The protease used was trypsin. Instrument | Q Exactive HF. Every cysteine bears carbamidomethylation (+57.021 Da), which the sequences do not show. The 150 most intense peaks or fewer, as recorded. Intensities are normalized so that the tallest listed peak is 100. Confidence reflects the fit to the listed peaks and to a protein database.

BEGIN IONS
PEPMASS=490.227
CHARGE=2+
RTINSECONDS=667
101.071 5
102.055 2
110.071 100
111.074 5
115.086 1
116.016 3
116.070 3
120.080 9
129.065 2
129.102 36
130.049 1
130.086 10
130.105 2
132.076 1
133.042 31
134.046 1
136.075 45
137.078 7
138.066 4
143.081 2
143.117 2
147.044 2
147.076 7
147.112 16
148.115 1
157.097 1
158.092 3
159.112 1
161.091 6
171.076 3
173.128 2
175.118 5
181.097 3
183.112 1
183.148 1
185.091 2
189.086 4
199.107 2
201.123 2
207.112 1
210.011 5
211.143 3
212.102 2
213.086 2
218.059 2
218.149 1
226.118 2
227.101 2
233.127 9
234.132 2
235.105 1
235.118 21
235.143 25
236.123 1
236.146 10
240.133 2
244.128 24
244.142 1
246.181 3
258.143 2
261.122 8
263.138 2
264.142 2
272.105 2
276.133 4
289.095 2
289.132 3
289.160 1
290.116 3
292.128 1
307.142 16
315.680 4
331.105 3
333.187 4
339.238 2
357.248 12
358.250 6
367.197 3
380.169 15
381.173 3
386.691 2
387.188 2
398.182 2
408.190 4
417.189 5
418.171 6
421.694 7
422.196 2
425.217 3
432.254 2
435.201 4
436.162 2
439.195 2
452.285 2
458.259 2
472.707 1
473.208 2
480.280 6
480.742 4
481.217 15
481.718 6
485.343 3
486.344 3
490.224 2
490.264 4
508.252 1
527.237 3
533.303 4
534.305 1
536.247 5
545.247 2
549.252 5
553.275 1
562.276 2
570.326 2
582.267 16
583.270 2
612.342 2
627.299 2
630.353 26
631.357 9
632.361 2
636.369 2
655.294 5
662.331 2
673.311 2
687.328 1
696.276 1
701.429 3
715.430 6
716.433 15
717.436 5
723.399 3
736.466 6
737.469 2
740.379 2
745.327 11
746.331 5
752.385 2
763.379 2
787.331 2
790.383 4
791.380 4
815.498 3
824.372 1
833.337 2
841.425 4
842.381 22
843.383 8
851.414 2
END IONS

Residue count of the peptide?
Residues: 7.

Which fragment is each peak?
147.11 y1, 307.14 y2, 435.20 y3, 582.27 y4, 745.33 y5, 842.38 y6, 421.69 y6^2, 235.12 b2, 398.18 b3, 545.25 b4, 673.31 b5, 833.34 b6, 129.10 y1-H2O, 130.09 y1-NH3, 289.13 y2-H2O, 290.12 y2-NH3, 417.19 y3-H2O, 418.17 y3-NH3, 380.17 b3-H2O, 527.24 b4-H2O, 655.29 b5-H2O, 481.22 prec-H2O^2, 490.22 prec^2, 233.13 internal PY-CO, 261.12 internal PY, 276.13 internal FQ, 289.10 internal QC, 408.19 internal PYF, 436.16 internal FQC, 439.20 internal YFQ, 536.25 internal PYFQ, 696.28 internal PYFQC, 101.07 imm(Q), 110.07 imm(H), 120.08 imm(F), 133.04 imm(C(cam)), 136.08 imm(Y), 111.07 imm(H) 13C, 130.11 y1-H2O 13C, 134.05 imm(C(cam)) 13C, 137.08 imm(Y) 13C, 148.12 y1 13C, 234.13 internal PY-CO 13C, 236.12 b2 13C, 381.17 b3-H2O 13C, 422.20 y6^2 13C, 481.72 prec-H2O^2 13C, 583.27 y4 13C, 746.33 y5 13C, 843.38 y6 13C

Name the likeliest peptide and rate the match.
#1 HPYFQCK - 0.99